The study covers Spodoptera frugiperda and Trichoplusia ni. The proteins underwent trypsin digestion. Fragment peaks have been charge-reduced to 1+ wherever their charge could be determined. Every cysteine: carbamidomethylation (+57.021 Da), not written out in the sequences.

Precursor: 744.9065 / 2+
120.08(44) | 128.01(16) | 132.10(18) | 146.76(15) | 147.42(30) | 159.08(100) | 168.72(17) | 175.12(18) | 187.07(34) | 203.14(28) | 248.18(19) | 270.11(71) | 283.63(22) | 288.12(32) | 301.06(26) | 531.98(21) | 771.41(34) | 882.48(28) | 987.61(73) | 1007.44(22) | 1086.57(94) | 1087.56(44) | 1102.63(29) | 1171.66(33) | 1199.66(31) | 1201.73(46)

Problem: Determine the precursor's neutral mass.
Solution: 1487.798 Da, calculated as (m/z − 1.00728) × 2.

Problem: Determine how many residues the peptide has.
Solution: Its length is 14 residues.

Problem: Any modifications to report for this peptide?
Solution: No reportable modification.

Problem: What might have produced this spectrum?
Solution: {"DATVDLRPAFLSAL": "99%"}

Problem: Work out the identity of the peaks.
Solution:
120.08 F immonium
132.10 y1
159.08 a2
187.07 b2
203.14 y2
270.11 b3-H2O
288.12 b3
771.41 b7
987.61 y9
1086.57 b10
1102.63 y10
1171.66 a11
1199.66 b11

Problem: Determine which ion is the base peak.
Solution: The peak at m/z 159.08 is a2: the first 2 residues (DA), charge 1+, minus CO.

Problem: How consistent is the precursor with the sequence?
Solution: Compared with the calculated m/z (744.9065), the error amounts to 0.0 ppm.

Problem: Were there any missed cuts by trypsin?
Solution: No.